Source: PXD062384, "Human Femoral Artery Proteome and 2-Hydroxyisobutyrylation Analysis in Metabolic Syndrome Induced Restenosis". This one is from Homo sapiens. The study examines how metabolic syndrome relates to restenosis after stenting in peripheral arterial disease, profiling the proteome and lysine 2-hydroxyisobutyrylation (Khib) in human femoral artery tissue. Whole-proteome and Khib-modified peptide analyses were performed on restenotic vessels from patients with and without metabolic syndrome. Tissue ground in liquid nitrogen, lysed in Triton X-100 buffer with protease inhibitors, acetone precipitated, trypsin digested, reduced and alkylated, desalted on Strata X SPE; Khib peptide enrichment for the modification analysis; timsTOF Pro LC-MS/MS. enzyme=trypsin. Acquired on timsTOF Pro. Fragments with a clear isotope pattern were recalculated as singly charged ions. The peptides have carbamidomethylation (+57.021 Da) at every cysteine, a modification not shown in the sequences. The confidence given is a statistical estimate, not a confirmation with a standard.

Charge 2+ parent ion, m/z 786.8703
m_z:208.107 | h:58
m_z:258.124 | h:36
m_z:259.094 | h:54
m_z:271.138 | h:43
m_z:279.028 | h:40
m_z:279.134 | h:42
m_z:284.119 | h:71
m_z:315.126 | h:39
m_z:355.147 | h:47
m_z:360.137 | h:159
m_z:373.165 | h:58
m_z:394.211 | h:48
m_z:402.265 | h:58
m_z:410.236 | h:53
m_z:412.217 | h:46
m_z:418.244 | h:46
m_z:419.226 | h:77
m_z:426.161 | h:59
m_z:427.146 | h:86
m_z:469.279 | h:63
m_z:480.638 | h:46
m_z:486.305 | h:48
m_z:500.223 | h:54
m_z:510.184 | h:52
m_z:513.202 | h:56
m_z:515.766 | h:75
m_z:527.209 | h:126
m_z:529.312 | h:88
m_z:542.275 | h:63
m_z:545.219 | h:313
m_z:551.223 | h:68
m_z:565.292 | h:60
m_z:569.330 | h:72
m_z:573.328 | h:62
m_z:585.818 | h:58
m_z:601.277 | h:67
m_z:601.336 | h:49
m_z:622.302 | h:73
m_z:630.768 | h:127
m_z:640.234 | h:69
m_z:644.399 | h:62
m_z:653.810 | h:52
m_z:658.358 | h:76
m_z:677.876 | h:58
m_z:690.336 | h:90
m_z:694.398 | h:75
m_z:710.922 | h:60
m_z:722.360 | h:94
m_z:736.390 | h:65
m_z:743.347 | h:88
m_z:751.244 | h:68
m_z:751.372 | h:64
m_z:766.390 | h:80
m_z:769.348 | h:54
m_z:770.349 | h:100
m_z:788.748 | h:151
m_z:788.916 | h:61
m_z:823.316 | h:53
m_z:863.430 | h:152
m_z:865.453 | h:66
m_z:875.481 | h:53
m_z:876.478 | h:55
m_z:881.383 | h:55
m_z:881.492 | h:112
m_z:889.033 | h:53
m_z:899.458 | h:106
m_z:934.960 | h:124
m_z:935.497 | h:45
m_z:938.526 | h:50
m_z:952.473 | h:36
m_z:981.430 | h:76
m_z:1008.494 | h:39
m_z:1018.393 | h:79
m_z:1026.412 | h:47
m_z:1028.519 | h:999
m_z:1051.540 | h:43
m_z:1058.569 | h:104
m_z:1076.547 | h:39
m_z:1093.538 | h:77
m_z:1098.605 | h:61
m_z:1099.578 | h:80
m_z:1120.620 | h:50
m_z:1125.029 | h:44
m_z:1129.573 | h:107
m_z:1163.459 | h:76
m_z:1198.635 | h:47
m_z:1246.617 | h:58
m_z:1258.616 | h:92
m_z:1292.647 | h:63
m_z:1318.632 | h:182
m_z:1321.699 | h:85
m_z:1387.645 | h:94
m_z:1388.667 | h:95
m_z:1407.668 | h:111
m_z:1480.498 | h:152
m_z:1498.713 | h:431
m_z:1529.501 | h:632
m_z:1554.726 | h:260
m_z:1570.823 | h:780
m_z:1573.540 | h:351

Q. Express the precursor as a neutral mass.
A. In daltons, 1571.726, from (m/z − 1.00728) × 2.

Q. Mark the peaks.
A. y4 529.312, y5 +E 658.358, y8 +PSW 1028.519, y9 +T 1129.573, y9++ 565.292, y10 +E 1258.616, y11 +E 1387.645, b3 +GQE 315.126, b5 +ET 545.219, b12 1407.668, y12-NH3 1498.713, b4-H2O 426.161, b4-NH3 427.146, b5-H2O 527.209, b9-H2O 1026.412, b10-H2O 1163.459

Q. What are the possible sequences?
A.
- GQEETPSWEHILF (firm, 99%)

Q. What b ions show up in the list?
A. b3, b5 and b12.

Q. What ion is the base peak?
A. The signal at m/z 1028.519 is annotated y8: the last 8 residues (PSWEHILF), charge 1+.

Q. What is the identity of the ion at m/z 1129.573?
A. m/z 1129.573 = y9; the last 9 residues (TPSWEHILF), charge 1+.